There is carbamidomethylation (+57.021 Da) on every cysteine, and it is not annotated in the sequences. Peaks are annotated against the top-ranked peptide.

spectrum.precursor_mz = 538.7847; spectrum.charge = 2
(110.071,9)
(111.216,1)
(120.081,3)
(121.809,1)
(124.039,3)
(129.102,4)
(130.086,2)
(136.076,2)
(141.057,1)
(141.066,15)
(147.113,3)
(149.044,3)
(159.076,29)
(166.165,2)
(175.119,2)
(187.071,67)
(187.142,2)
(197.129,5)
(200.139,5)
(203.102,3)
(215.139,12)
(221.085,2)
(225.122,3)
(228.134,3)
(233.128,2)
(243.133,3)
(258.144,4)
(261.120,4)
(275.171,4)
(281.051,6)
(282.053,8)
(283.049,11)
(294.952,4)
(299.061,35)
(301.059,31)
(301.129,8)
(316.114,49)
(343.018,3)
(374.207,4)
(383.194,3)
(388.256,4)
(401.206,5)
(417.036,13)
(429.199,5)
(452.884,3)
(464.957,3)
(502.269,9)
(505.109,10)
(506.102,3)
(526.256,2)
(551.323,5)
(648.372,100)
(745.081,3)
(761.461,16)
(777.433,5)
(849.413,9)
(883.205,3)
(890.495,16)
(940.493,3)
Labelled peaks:
147.113,y1
275.171,y2
388.256,y3
551.323,y4
648.372,y5
761.461,y6
890.495,y7
187.071,b2
316.114,b3
429.199,b4
526.256,b5
129.102,y1-H2O
130.086,y1-NH3
258.144,y2-NH3
159.076,a2
401.206,a4
215.139,internal EI-CO
225.122,internal EI-H2O
243.133,internal EI
374.207,internal IPY
502.269,internal PYLQ
136.076,imm Y
Best candidate: GEEIPYLQK (confidence 99%)
Calculated mass: 1075.5550 Da
Precursor mass error: -0.1 ppm
Explained intensity: 60%
Bonds covered: 7 of 8
Taxon: Homo sapiens
Observed mass: 1075.555 Da

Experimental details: The specimen is from Homo sapiens. Fragment ions were generated by HCD.